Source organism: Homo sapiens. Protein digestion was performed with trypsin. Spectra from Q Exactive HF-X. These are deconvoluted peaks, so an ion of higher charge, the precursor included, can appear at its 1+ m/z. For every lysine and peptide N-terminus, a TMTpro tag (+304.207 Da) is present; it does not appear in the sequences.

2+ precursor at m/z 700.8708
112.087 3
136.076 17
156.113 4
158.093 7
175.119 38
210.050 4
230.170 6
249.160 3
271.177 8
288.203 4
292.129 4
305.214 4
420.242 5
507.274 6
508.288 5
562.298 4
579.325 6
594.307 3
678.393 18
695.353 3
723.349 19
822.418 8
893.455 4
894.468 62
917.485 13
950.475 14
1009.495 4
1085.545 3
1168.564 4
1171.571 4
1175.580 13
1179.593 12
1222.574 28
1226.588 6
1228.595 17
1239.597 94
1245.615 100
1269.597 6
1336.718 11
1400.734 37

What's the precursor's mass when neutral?
That works out to 1399.727 Da: (m/z − 1.00728) × 2.

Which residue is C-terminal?
R (arginine).

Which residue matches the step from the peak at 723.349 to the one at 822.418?
Subtraction gives 99.069, which matches the residue mass of valine (V) (99.068).

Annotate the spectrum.
175.12: y1 +R
288.20: y2 +I
508.29: y4 +GY
579.33: y5 +A
678.39: y6 +V
894.47: y8 +SE
1009.50: y9 +D
507.27: b2 +SD
594.31: b3 +S
723.35: b4 +E
822.42: b5 +V
893.46: b6 +A
950.48: b7 +G
158.09: y1-NH3
271.18: y2-NH3
562.30: y5-NH3
695.35: a4
1400.73: parent
292.13: internal-AGY
112.09: R-NH3 immonium
136.08: Y immonium
305.21: tag ion

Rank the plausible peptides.
SDSEVAGYIR, near certain